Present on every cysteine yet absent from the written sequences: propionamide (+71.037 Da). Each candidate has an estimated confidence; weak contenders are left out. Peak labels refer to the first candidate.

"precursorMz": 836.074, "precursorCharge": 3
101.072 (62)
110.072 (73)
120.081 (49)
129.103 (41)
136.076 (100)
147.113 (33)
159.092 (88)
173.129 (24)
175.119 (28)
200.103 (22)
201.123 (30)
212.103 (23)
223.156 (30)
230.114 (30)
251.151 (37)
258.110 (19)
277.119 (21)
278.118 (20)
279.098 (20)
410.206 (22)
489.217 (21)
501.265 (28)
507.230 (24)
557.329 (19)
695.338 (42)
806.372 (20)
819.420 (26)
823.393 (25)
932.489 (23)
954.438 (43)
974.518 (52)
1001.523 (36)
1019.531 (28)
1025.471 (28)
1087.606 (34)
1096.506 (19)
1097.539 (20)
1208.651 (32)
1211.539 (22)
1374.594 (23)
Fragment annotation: 147.11: y1 +K, 695.34: y5, 823.39: y6 +Q, 954.44: y7 +M, 1025.47: y8 +A, 1096.51: y9 +A, 1211.54: y10 +D, 1374.59: y11 +Y, 251.15: b2 +HI, 819.42: b7, 410.21: b7++, 932.49: b8 +L, 1019.53: b9 +S, 129.10: y1-H2O, 806.37: y6-NH3, 1001.52: b9-H2O, 501.27: b9-H2O++, 223.16: a2, 173.13: internal LS-CO, 201.12: internal LS, 230.11: internal QE-CO, 258.11: internal QE, 279.10: internal YD, 101.07: immonium Q, 110.07: immonium H, 136.08: immonium Y
Top candidate: HIPSQQQLSIYDAAMQYQQEK, 99%
Mods: none
Elemental formula: C109H168N30O36S
Theoretical neutral mass: 2505.1958 Da
Intensity explained: 66%

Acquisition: Proteins were cut into peptides with trypsin. The instrument was Q Exactive.